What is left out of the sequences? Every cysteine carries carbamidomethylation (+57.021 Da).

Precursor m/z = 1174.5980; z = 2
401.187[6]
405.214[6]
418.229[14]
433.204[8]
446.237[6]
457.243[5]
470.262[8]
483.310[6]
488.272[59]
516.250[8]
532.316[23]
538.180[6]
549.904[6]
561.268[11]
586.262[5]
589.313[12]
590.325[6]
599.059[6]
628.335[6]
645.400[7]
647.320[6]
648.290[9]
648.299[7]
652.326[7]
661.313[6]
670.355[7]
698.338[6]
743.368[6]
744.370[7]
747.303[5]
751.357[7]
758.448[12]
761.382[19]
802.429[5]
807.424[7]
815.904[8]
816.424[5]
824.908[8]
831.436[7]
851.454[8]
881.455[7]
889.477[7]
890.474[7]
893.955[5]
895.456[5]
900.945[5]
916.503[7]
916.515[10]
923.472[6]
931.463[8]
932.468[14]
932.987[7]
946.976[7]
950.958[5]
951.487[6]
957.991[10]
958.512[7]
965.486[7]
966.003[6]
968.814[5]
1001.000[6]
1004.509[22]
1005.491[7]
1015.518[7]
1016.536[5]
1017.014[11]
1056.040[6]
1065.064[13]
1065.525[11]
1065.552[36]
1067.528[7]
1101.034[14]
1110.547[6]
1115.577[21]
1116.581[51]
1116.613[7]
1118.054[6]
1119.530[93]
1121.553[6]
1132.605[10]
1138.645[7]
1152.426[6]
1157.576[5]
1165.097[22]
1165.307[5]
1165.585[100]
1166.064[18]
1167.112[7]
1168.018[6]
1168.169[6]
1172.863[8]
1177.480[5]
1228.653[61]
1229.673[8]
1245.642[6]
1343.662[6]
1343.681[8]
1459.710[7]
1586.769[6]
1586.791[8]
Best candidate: N(deam)GFIQSLKDDPSQSANLLAEAK with an M+1 precursor
Confidence: fairly high, 90%
Molecular formula: C101H163N27O37
Calculated monoisotopic mass: 2346.1703 Da
Share of listed intensity explained: 47%
Backbone bonds with an ion: 14 of 21
Order taken from the database: G2-I4, P11-Q13, S14-A15, N16-L18
Fragment annotation: a4 405.214; y4 418.229; b4 433.204; GFIQ internal 446.237; b5 561.268; b6 648.299; b7-H2O 743.368; b7-H2O M+1 744.370; y7 758.448; b7 761.382; b8 889.477; b8 M+1 890.474; y17 2+ 893.955; y9 916.515; y18 2+ 957.991; b18 2+ 965.486; b19 2+ 1001.000; b9 1004.509; b20 2+ 1065.525; b21 2+ 1101.034; y21 2+ 1116.581; b10 1119.530; prec-H2O 2+ 1165.097; prec-NH3 2+ 1165.585; y12 1228.653; y13 1343.681; y15 1586.791

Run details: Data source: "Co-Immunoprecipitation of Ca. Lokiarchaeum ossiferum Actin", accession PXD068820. Species sampled: Candidatus Lokiarchaeum ossiferum. Conditions of this sample: material: formaldehyde-crosslinked cell lysate; treatment: IgG beads (control); extract: immunoprecipitation, on-bead digest. The protease here was trypsin. MS/MS acquired on timsTOF HT.